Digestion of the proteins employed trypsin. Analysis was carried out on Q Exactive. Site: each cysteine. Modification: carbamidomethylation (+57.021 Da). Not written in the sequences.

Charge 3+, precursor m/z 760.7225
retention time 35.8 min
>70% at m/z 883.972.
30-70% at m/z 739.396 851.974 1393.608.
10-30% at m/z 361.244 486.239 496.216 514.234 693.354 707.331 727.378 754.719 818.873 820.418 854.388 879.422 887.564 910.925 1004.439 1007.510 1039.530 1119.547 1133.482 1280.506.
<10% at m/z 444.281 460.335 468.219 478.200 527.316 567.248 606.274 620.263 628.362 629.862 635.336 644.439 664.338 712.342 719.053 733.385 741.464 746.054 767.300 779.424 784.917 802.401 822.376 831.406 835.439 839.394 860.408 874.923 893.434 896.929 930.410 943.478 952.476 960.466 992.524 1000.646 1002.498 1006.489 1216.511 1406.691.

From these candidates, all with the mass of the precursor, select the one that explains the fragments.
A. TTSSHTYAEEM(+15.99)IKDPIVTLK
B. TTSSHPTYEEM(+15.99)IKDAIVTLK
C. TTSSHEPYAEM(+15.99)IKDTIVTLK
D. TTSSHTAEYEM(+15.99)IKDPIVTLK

The answer is B.

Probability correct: 0.99
Identified fragments: {"y3+": 361.244, "y8++": 444.281, "b5-H2O+": 496.216, "b5+": 514.234, "b10++": 567.248, "int. PTYEE": 620.263, "y11-H2O++": 629.862, "y6+": 644.439, "y18+++": 693.354, "b7+": 712.342, "precursor-CH4SO+++": 739.396, "y7-H2O+": 741.464, "precursor-H2O+++": 754.719, "int. PTYEEM(+15.99)": 767.300, "y13++": 784.917, "b14++": 818.873, "y14++": 835.439, "y15-CH4SO++": 851.974, "b15++": 854.388, "y15++": 883.972, "y8+": 887.564, "b16++": 910.925, "y16-H2O++": 943.478, "b17++": 960.466, "y9+": 1000.646, "b9+": 1004.439, "y18++": 1039.530, "b10+": 1133.482, "b11+": 1280.506, "b12+": 1393.608}